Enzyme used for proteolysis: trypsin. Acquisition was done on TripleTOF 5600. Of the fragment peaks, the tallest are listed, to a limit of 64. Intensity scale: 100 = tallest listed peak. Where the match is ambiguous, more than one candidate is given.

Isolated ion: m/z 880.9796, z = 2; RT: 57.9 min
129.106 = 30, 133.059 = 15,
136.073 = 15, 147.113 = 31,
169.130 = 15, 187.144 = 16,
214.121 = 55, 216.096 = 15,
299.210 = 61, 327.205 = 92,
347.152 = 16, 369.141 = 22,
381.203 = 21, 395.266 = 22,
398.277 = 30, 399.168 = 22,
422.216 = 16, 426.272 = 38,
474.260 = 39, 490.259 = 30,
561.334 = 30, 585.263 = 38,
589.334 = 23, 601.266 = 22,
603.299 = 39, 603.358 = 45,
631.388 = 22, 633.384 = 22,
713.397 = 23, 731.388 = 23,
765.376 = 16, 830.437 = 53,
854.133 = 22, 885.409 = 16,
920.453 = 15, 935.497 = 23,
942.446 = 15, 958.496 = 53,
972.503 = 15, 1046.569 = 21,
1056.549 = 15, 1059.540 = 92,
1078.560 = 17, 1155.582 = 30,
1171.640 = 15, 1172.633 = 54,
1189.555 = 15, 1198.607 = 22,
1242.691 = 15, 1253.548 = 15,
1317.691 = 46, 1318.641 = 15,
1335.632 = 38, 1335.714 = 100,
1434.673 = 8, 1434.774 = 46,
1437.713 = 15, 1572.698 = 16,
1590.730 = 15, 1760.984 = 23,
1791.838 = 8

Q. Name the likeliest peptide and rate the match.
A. AAALVYLTQVQEQAQK
How sure: firm

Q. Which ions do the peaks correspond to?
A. immonium Y 136.07 | y1 147.11 | b3 214.12 | a4 299.21 | b4 327.21 | a5 398.28 | b5 426.27 | y4 474.26 | b6 589.33 | y5 603.30 | y7 830.44 | y8 958.50 | y9 1059.54 | y10-NH3 1155.58 | y10 1172.63 | y11-H2O 1317.69 | y11-NH3 1318.64 | y11 1335.71 | y12 1434.77

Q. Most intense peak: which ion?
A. At m/z 1335.714: y11, corresponding to the last 11 residues (YLTQVQEQAQK), charge 1+.